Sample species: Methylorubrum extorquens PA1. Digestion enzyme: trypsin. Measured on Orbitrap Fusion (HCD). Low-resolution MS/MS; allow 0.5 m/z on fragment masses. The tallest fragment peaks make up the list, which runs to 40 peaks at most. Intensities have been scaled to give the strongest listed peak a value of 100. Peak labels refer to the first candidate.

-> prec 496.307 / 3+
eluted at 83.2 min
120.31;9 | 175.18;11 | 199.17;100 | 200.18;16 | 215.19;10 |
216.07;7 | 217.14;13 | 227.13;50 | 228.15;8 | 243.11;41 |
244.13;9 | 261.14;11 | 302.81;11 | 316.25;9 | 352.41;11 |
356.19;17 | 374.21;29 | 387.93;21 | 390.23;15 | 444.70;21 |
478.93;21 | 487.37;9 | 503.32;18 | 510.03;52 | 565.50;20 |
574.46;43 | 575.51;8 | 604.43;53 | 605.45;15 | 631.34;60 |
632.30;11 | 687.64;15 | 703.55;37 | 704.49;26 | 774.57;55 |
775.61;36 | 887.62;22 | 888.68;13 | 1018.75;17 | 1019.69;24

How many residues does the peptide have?
It contains 13 residues.

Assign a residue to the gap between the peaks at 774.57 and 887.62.
Here the gap is 113.05, a match for leucine or isoleucine (L/I) with its residue mass of 113.08.

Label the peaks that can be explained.
175.18 y1 +R, 390.23 y3 +SK, 503.32 y4 +L, 604.43 y5 +T, 302.81 y5++, 703.55 y6 +V, 352.41 y6++, 774.57 y7 +A, 387.93 y7++, 887.62 y8 +L, 444.70 y8++, 1018.75 y9 +M, 510.03 y9++, 574.46 y10++ +E, 631.34 y11++ +I, 687.64 y12++ +L, 227.13 b2 +IL, 565.50 y10-H2O++, 199.17 a2, 605.45 y5 iso1, 775.61 y7 iso1, 888.68 y8 iso1

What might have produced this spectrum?
ILIEMLAVTLSKR - secure

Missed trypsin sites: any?
1 (after K12).

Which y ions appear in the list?
y1, y3, y4, y5, y6, y7, y8, y9, y10, y11 and y12.

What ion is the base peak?
You are looking at a2 at m/z 199.17, which corresponds to the first 2 residues (IL), charge 1+, minus CO.

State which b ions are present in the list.
b2.